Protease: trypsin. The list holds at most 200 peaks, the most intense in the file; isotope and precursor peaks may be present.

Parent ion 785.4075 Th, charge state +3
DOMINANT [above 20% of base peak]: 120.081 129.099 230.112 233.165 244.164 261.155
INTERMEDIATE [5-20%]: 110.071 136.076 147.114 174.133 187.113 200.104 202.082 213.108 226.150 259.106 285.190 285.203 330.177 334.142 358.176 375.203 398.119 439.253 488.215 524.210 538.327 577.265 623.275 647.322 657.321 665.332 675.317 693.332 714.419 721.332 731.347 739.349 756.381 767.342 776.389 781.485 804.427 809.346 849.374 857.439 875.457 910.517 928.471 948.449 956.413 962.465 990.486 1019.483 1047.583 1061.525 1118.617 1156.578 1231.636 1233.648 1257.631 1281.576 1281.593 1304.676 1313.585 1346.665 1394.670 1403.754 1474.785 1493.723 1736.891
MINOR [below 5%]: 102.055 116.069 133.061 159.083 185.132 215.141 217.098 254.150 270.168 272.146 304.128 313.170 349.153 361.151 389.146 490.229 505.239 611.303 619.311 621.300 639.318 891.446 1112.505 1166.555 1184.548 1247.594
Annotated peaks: 102.055 (imm. E), 110.071 (imm. H), 120.081 (imm. F), 147.114 (y1), 233.165 (a2), 244.164 (y2), 259.106 (int(NSG)), 261.155 (b2), 334.142 (int(FDA)), 349.153 (int(FNS)), 358.176 (b3-NH3), 375.203 (b3), 439.253 (int(PIDL)), 538.327 (int(PIDLV)), 781.485 (y7), 910.517 (y8), 1047.583 (y9), 1118.617 (y10), 1233.648 (y11), 1304.676 (y12), 1403.754 (y13), 1474.785 (y14), 1736.891 (y16)
Peptide: IFNSGVFDAVADAHEPIDLVPK
Reliability: high, 99%
Not ruled out: none
PTMs: none | Calculated mass: 2353.1954 Da | Precursor mass error: +2.2 ppm | Bond coverage: 13 of 21